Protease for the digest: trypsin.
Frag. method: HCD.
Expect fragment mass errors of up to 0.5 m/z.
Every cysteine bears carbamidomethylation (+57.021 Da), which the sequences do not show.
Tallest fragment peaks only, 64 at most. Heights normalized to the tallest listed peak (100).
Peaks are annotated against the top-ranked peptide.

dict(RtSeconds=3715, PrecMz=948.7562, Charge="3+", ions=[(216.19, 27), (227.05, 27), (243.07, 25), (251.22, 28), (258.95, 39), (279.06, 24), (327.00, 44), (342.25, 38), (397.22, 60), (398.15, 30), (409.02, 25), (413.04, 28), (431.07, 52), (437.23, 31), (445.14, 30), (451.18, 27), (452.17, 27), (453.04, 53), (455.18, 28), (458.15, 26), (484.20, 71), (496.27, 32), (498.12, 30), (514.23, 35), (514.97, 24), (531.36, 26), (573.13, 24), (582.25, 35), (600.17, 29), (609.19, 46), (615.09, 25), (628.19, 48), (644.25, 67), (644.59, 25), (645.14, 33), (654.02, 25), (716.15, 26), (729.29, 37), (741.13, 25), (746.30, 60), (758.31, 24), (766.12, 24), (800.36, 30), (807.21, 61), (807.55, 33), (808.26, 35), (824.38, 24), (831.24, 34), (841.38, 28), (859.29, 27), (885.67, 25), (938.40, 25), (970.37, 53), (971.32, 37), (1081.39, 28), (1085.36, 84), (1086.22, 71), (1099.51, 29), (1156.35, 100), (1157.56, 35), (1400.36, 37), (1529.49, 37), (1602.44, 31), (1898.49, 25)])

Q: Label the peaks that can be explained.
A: 397.22 (y(3) +SYK), 484.20 (y(4) +S), 243.07 (y(4) 2+), 644.25 (y(5) +C), 807.21 (y(6) +Y), 970.37 (y(7) +Y), 1085.36 (y(8) +D), 1156.35 (y(9) +A), 1400.36 (y(11) +DE), 1529.49 (y(12) +E), 258.95 (b(3) +SGN), 431.07 (b(5) +TA), 216.19 (b(5) 2+), 746.30 (b(8) +TLT), 859.29 (b(9) +I), 938.40 (b(19) 2+), 413.04 (b(5)-H2O), 628.19 (b(7)-NH3), 729.29 (b(8)-NH3), 841.38 (b(9)-H2O), 1099.51 (b(12)-NH3), 971.32 (y(7) isotope), 1086.22 (y(8) isotope)

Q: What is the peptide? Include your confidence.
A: SGNTATLTISGLQAEDEADYYCSSYK (99%)

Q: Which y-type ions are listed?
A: y3, y4, y5, y6, y7, y8, y9, y11 and y12.

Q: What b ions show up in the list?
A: b3, b5, b8, b9 and b19.